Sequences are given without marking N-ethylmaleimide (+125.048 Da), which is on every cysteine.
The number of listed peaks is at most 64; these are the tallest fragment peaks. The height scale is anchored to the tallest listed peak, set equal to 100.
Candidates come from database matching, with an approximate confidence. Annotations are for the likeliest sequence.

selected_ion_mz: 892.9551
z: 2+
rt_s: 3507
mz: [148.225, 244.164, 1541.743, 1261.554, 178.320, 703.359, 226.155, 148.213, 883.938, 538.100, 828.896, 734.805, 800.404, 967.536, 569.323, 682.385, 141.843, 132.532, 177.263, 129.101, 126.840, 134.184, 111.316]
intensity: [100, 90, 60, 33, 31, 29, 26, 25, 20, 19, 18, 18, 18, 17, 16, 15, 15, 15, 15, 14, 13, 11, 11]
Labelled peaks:
244.164	y2
703.359	y7
828.896	y15^2
226.155	b2
682.385	b6
967.536	b8
1541.743	b14
129.101	y1-H2O
883.938	parent-H2O^2
Best hit: KPEVVEWVDVSASDPK (0.90)
PTMs: none
Error: -2.0 ppm
Explained intensity: 46%
Bonds covered: 6 of 15
Measured neutral mass: 1783.896 Da

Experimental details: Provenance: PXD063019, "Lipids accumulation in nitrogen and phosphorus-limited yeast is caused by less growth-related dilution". Organisms in this study: Yarrowia lipolytica and Rhodotorula toruloides. Conditions of this sample: strain: IFO0880; material: cells; method: label-free data-dependent acquisition, Orbitrap Fusion Lumos. The protease used was trypsin. Fragmentation was done with HCD.